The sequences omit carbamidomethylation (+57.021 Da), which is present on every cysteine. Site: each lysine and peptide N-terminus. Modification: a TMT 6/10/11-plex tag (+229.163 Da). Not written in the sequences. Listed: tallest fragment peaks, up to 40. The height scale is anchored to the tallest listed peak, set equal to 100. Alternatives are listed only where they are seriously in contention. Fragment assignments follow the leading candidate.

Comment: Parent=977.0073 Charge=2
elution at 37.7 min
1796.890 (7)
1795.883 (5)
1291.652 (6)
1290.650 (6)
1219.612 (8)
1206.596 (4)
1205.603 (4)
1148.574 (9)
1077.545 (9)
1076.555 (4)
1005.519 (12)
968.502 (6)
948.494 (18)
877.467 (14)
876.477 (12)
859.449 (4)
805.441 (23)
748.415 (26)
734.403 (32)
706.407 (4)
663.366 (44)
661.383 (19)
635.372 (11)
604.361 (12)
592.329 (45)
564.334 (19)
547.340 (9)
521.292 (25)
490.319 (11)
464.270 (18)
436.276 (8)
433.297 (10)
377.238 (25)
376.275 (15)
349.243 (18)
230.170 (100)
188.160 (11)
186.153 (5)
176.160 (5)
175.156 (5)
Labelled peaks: y(1) +K at 376.275, y(2) +G at 433.297, y(3) +G at 490.319, y(4) +G at 547.340, y(5) +G at 604.361, y(6) +G at 661.383, y(7) +S at 748.415, y(9) +AE at 948.494, y(10) +E at 1077.545, y(11) +A at 1148.574, y(12) +A at 1219.612, y(13) +A at 1290.650, b(1) +F at 377.238, b(2) +S at 464.270, b(3) +G at 521.292, b(4) +A at 592.329, b(5) +A at 663.366, b(6) +A at 734.403, b(7) +A at 805.441, b(8) +A at 876.477, b(9) +E at 1005.519, b(10) +A at 1076.555, b(11) +E at 1205.603, y(8)-H2O at 859.449, a(1) at 349.243, a(2) at 436.276, a(4) at 564.334, a(5) at 635.372, a(6) at 706.407, p-NH3^2 at 968.502, intact tag at 230.170, y(13) iso1 at 1291.652
Peptide candidates:
1. FSGAAAAAEAESGGGGGK	very high, 99%
Molecular formula: C77[13C]8H135N21[15N]2O29
Theoretical neutral mass: 1952.0005 Da
Precursor error: -0.2 ppm
Backbone bonds with an ion: 17 of 17
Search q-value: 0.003
Specificity: one end was not made by the enzyme

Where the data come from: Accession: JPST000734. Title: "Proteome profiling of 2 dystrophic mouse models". The sample derives from Mus musculus. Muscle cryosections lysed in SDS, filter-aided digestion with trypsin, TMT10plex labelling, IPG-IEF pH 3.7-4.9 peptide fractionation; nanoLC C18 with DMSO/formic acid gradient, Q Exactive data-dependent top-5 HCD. Sample conditions: strain: C57BL/6 background; material: tibialis anterior muscle; health: mixed: healthy and Duchenne muscular dystrophy models; multiplexed genotypes: wild type, mdx, mdx52 (3 mice each); fraction: IEF fraction 55. For digestion, trypsin was used. MS2 spectra: HCD, acquired on Q Exactive.